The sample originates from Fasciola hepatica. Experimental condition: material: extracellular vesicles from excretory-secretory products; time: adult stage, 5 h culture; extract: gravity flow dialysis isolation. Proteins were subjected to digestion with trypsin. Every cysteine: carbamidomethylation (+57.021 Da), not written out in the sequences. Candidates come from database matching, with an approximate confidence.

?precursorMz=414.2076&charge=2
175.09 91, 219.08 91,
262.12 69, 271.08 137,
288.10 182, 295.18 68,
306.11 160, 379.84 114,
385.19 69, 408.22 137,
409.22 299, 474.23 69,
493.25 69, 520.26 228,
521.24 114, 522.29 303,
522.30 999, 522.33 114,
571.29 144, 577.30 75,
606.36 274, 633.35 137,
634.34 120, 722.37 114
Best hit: M(+15.99)SAIYAR (moderate, 80%)
Observed mass: 826.401 Da
Identified fragments: b3-H2O (288.10), b3 (306.11), y3 (409.22), y4 (522.30)